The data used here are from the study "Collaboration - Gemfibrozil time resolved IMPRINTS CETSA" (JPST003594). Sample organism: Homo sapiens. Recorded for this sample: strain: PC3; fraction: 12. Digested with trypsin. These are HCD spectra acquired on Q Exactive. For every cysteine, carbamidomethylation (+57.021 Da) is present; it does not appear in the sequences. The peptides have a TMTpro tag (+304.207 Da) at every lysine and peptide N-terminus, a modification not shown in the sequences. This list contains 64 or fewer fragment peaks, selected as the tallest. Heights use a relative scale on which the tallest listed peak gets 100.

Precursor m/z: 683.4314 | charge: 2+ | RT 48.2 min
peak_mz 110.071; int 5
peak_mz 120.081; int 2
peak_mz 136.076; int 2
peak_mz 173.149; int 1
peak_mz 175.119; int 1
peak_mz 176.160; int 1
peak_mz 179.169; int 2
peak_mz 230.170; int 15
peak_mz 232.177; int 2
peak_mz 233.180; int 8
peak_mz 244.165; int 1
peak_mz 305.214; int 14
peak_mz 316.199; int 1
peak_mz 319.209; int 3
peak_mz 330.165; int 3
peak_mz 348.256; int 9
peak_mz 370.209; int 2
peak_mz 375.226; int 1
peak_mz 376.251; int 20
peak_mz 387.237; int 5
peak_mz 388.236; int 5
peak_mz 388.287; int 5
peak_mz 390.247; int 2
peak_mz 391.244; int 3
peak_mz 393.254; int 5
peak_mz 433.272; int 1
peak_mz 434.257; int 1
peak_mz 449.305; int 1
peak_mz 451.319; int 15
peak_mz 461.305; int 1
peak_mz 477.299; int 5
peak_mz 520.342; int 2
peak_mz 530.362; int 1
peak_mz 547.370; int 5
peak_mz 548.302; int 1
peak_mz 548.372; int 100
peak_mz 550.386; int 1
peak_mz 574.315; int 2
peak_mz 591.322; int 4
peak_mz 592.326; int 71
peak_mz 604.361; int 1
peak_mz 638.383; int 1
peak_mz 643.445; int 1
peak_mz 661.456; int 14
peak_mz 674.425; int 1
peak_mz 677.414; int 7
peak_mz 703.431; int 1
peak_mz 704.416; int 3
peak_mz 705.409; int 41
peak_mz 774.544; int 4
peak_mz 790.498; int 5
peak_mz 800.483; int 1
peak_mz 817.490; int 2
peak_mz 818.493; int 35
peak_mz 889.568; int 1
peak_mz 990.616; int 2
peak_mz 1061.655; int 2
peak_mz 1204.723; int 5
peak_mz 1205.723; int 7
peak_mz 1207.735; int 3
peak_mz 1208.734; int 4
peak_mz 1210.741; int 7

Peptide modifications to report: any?
No modifications to list.

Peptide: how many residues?
Peptide length = 7 residues.

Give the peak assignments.
y1 +K (451.319), y2 +P (548.372), y3 +L (661.456), y4 +I (774.544), y5 +D (889.568), y6 +T (990.616), b1 +A (376.251), b2 +T (477.299), b3 +D (592.326), b4 +I (705.409), b5 +L (818.493), y2-H2O (530.362), y3-H2O (643.445), b3-H2O (574.315), b5-H2O (800.483), a1 (348.256), a2 (449.305), a4 (677.414), a5 (790.498), p-H2O^2+ (674.425), internal-TDI (330.165), whole tag (305.214)

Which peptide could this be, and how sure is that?
ATDILPK (prob. 0.99)

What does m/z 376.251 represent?
m/z 376.251 is assigned as b1, that is, the first residue (A), charge 1+.

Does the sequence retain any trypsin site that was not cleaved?
None were missed.

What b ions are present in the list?
b1, b2, b3, b4 and b5.

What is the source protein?
Heat shock protein 75 kDa, mitochondrial (TRAP1, Q12931), residues 376 to 382.